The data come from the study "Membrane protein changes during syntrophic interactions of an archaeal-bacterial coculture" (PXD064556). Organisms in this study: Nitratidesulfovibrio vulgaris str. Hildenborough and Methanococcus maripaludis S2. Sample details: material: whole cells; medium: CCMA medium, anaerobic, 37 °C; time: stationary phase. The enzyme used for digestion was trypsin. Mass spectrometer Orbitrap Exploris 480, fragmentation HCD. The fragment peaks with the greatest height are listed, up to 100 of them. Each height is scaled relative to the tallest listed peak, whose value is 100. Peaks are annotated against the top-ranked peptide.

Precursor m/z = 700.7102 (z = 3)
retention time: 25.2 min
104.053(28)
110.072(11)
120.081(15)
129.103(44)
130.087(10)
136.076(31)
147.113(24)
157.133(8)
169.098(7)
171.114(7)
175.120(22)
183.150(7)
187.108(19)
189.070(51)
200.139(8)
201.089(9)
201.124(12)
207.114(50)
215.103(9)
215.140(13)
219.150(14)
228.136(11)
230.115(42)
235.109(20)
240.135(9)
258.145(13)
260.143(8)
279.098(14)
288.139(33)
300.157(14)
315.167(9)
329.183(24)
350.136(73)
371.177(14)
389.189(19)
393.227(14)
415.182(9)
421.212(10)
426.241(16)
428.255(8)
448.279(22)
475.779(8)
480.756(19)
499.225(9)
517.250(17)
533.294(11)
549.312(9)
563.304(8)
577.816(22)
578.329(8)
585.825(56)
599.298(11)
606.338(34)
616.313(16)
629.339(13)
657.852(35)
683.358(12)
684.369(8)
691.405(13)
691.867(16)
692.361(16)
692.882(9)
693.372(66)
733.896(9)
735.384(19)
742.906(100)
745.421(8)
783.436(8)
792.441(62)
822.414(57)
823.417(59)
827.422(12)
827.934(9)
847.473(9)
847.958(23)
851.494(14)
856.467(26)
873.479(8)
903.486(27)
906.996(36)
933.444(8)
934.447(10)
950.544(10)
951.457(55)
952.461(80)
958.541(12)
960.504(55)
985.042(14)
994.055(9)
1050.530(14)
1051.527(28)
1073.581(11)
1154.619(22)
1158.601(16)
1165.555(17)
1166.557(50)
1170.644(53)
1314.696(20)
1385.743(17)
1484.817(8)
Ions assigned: 147.113 is y1, 448.279 is y4, 563.304 is y5, 691.405 is y6, 903.486 is y8, 960.504 is y9, 480.756 is y9++, 1073.581 is y10, 1170.644 is y11, 585.825 is y11++, 629.339 is y12++, 1314.696 is y13, 657.852 is y13++, 1385.743 is y14, 693.372 is y14++, 1484.817 is y15, 742.906 is y15++, 792.441 is y16++, 856.467 is y17++, 906.996 is y18++, 985.042 is y20++, 189.070 is b2, 288.139 is b3, 389.189 is b4, 517.250 is b5, 616.313 is b6, 129.103 is y1-H2O, 130.087 is y1-NH3, 684.369 is y14-H2O++, 733.896 is y15-H2O++, 783.436 is y16-H2O++, 847.473 is y17-H2O++, 847.958 is y17-NH3++, 371.177 is b4-H2O, 599.298 is b6-NH3, 260.143 is a3, 171.114 is VA internal, 200.139 is QV-CO internal, 201.124 is VT internal, 228.136 is QV internal, 230.115 is TQ internal, 240.135 is GVT-H2O internal, 258.145 is GVT internal, 315.167 is VAGS internal, 329.183 is VTQ internal, 428.255 is VTQV internal, 104.053 is immonium M
Proposed peptide: MGVTQVVAGSPIGPN(deam)KDTSIK
Match confidence: 98%
Formula: C90H154N24O31S
Theoretical neutral mass: 2099.0933 Da
Intensity explained: 52%
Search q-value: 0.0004
Taxon: Methanococcus maripaludis